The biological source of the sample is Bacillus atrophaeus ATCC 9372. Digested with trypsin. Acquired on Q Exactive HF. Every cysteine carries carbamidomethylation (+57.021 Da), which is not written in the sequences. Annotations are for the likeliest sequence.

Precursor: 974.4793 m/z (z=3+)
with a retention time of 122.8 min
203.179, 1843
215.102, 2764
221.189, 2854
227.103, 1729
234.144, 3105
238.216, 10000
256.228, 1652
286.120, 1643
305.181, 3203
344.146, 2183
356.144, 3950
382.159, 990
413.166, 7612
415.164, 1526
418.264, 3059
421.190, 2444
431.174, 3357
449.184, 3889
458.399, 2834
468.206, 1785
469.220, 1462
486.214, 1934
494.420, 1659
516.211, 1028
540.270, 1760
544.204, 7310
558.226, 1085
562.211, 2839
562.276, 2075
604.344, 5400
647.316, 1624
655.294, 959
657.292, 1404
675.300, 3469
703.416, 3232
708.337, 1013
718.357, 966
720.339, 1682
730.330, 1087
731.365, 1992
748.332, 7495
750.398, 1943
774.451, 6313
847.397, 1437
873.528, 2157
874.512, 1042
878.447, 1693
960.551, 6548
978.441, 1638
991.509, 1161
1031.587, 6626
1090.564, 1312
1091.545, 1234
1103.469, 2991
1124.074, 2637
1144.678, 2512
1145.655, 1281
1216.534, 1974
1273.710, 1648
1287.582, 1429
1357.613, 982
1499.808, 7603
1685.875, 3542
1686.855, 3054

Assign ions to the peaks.
215.102 → b2
227.103 → EP internal
234.144 → y2
286.120 → PMG internal
305.181 → y3
344.146 → b3
356.144 → EPE internal
413.166 → b4-H2O
418.264 → y4
431.174 → b4
449.184 → PMGY internal
540.270 → PEEIA internal
544.204 → b5-H2O
562.211 → b5
604.344 → y5
657.292 → b6-H2O
675.300 → b6
703.416 → y6
750.398 → y14 2+
774.451 → y7
873.528 → y8
960.551 → y9
1031.587 → y10
1124.074 → y21 2+
1144.678 → y11
1273.710 → y12
1499.808 → y14
1685.875 → y16

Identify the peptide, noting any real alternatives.
DVESMIPMGYIGEPEEIASVAVWLASK
Reliability: 99%

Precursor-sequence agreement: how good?
The expected m/z is 974.4819, making the error -2.7 ppm.

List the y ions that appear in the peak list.
y2, y3, y4, y5, y6, y7, y8, y9, y10, y11, y12, y14, y16 and y21.

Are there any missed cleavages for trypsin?
There are none.